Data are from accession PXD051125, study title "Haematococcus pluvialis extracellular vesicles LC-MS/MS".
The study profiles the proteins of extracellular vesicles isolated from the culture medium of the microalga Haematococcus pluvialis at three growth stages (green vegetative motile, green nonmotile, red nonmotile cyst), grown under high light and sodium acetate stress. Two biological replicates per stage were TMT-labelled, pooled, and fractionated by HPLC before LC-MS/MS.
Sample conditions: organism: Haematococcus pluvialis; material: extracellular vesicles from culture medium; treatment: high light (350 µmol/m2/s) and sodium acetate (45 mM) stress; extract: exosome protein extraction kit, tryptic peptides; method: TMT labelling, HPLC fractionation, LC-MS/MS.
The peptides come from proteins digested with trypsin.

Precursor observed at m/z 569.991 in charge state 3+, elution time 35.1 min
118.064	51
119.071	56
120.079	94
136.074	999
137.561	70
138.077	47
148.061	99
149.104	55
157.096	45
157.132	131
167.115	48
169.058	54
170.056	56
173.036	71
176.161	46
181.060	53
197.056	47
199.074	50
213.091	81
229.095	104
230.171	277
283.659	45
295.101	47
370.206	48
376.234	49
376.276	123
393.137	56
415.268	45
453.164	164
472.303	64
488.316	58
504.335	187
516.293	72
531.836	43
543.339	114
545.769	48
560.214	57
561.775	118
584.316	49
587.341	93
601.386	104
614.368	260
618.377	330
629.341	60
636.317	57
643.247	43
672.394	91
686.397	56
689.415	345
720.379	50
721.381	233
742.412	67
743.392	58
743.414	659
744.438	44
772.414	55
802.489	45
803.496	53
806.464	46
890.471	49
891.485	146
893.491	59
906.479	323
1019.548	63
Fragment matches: 376.276 is y1 +K[TMT6plex], 504.335 is y2 +Q, 618.377 is y3 +N, 689.415 is y4 +A, 802.489 is y5 +I, 472.303 is b2 +[TMT6plex]-EL, 543.339 is b3 +A, 614.368 is b4 +A, 743.414 is b5 +E, 906.479 is b6 +Y, 1019.548 is b7 +I, 672.394 is y4-NH3, 136.074 is imm Y, 230.171 is tag ion
What it could be:
1) [TMT6plex]-ELAAEYIANQK[TMT6plex]: 99%
Modified residues: a TMT 6/10/11-plex tag on the N-terminus and a TMT 6/10/11-plex tag on K11
Theoretical neutral mass: 1706.9609 Da
Intensity explained: 53%
Bond coverage: 9 of 10
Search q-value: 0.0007
Protein: Component of cytosolic 80S ribosome and 60S large subunit (HaLaN_23505, A0A699ZU95)
Position in protein: 179-189
Order taken from the database: E1-L2